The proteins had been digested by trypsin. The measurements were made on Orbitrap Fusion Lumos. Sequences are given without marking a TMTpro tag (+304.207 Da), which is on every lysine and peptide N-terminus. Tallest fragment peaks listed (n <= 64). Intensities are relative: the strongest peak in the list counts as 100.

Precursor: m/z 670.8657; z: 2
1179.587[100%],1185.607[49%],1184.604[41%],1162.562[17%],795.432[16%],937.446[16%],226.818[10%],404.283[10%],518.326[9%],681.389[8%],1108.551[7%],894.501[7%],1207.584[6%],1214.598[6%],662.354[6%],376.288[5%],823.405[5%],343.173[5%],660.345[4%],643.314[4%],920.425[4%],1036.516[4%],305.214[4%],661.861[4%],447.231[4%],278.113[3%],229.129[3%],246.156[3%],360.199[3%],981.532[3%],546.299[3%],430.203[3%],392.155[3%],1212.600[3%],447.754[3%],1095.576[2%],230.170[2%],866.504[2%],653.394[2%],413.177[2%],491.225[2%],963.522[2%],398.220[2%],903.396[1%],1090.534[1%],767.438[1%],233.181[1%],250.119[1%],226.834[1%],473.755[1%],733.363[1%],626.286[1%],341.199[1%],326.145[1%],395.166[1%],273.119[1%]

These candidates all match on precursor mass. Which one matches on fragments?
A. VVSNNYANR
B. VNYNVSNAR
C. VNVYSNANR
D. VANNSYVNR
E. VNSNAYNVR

Option: B; peptide: VNYNVSNAR.

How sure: 99%
Marked peaks: 246.156 (y2), 360.199 (y3), 447.231 (y4), 546.299 (y5), 660.345 (y6), 823.405 (y7), 937.446 (y8), 404.283 (b1), 518.326 (b2), 681.389 (b3), 795.432 (b4), 894.501 (b5), 981.532 (b6), 1095.576 (b7), 229.129 (y2-NH3), 343.173 (y3-NH3), 430.203 (y4-NH3), 643.314 (y6-NH3), 920.425 (y8-NH3), 963.522 (b6-H2O), 376.288 (a1), 653.394 (a3), 767.438 (a4), 866.504 (a5), 661.861 (p-H2O(2+)), 662.354 (p-NH3(2+)), 273.119 (internal SNA), 392.155 (internal NYN), 491.225 (internal NYNV), 305.214 (cleaved tag)